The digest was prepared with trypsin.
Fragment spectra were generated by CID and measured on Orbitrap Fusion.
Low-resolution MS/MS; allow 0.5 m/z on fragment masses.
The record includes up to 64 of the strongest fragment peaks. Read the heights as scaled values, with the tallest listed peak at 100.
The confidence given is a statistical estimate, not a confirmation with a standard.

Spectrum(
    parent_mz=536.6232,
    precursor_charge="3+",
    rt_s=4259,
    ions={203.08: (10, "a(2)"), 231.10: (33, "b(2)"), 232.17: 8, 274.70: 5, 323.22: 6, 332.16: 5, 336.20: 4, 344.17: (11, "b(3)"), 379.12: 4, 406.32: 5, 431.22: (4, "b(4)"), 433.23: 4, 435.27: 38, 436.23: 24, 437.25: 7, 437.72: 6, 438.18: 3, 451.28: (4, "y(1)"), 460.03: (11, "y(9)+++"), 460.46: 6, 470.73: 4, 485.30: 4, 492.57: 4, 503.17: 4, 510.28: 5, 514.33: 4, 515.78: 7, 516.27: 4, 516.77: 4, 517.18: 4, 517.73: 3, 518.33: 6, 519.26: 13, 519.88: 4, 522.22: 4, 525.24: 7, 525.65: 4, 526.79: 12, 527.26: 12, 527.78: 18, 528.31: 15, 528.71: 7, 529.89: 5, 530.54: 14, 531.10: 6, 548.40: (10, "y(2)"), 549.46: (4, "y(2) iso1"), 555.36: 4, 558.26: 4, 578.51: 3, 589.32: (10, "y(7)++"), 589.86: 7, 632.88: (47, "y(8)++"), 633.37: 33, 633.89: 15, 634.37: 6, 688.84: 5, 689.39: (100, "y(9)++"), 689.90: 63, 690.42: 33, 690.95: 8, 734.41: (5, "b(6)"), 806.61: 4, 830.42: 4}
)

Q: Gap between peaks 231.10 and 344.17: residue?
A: The gap is 113.07, which matches leucine or isoleucine (L/I), residue mass 113.08.

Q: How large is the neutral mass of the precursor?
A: 1606.848 Da [(m/z − 1.00728) × 3].

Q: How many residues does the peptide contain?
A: 11 residues long.

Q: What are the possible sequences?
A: TEISFRPNDPK[+304.2054] - almost certain

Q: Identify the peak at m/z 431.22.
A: You are looking at b(4) at m/z 431.22, which corresponds to the first 4 residues (TEIS), charge 1+.

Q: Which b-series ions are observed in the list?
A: b2, b3, b4 and b6.

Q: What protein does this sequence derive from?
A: Sodium/potassium-transporting ATPase subunit beta-1 (Atp1b1, P14094), residues 86 to 96.